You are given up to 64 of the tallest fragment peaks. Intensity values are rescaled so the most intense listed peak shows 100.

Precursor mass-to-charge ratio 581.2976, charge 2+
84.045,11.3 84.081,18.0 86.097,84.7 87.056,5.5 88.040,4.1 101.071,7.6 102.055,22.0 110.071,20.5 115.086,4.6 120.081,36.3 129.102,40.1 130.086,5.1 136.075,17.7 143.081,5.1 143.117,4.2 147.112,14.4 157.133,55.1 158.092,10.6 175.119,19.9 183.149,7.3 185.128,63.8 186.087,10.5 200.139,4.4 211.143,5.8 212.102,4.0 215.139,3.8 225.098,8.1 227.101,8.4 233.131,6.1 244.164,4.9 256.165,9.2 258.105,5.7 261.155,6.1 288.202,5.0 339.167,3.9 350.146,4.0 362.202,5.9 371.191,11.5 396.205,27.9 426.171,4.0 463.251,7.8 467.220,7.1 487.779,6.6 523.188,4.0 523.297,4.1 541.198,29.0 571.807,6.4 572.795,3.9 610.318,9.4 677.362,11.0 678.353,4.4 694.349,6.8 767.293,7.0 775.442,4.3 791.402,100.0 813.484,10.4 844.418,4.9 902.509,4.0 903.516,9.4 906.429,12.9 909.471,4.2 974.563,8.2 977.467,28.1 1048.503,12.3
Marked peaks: 175.119 = y1 +R, 467.220 = y3 +YE, 694.349 = y5 +NL, 791.402 = y6 +P, 396.205 = y6^2, 906.429 = y7 +D, 977.467 = y8 +A, 1048.503 = y9 +A, 185.128 = b2 +LA, 256.165 = b3 +A, 371.191 = b4 +D, 158.092 = y1-NH3, 339.167 = y5-NH3^2, 677.362 = b7-H2O, 157.133 = a2, 115.086 = int. AA-CO, 143.081 = int. AA, 212.102 = int. PN, 84.045 = imm(E-H2O), 86.097 = imm(L/I), 87.056 = imm(N), 88.040 = imm(D), 102.055 = imm(E), 136.075 = imm(Y)
Possible identities:
- LAADPNLYER | almost certain
Elemental formula: C51H80N14O17
Calculated monoisotopic mass: 1160.5826 Da
Share of listed intensity explained: 60%
Backbone bonds with an ion: 7 of 9
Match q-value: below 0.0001
Protein match: DNA replication licensing factor MCM5 (100116070, A0A7M7G2N5)
Protein positions: 326-335
Organism: Nasonia vitripennis
Residues whose order the peaks leave open: N6-L7, Y8-E9

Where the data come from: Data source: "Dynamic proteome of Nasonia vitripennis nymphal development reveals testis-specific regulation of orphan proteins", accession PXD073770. The sample derives from Nasonia vitripennis. The proteins underwent trypsin digestion. Spectra were acquired on Q Exactive HF.